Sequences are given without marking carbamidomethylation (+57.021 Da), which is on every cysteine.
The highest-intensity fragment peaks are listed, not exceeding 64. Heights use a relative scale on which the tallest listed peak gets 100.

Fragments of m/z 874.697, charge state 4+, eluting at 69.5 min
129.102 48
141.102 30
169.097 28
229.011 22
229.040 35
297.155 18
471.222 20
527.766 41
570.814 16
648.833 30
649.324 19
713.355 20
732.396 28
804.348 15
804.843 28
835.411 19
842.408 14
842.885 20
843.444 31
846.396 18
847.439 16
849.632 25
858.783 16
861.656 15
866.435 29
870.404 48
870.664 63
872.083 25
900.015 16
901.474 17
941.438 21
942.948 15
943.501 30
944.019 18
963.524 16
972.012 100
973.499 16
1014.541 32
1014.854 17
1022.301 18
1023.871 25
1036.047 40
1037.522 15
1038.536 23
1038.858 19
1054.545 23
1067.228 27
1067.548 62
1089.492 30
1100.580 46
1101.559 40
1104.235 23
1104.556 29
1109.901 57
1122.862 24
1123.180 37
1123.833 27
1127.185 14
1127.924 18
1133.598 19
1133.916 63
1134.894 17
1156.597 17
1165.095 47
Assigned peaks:
  732.40 y6
  847.44 y7
  843.44 y14(2+)
  943.50 y16(2+)
  972.01 y17(2+)
  1036.05 y18(2+)
  1100.58 y19(2+)
  1165.10 y20(2+)
  1014.54 y26(3+)
  1067.23 y28(3+)
  1109.90 y29(3+)
  1133.60 y30(3+)
  169.10 b2
  297.16 b3
  941.44 b9
  471.22 b9(2+)
  1054.55 b10
  527.77 b10(2+)
  648.83 b12(2+)
  713.36 b13(2+)
  963.52 y17-NH3(2+)
  1156.60 y20-NH3(2+)
  1067.55 b20-NH3(2+)
  141.10 a2
Best hit: PAQSASRENLLEEQGSIALRQEQIDNQTRIT 90%
Matched intensity: 44% | Backbone bonds with an ion: 14 of 30 | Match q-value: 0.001 | Protein match: Spectrin alpha chain, non-erythrocytic 1 (SPTAN1, Q13813) | Residues: 1026-1056 | Taxon: Homo sapiens | Precursor neutral mass: 3494.759 Da | Specificity: one end was not made by the enzyme

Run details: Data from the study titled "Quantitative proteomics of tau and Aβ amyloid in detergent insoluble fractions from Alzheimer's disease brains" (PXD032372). Sample organism: Homo sapiens. Sarkosyl-insoluble pellets from frontal cortex of Alzheimer's disease brains were analysed by quantitative proteomics to measure amyloid-beta and tau peptides and their modifications. All runs are from AD brains; there is no control group. Recorded for this sample: material: frontal cortex; clinical group: Alzheimer's disease. The peptides come from proteins digested with Lys-N. Mass spectrometer: Orbitrap Eclipse. Fragmentation method: HCD.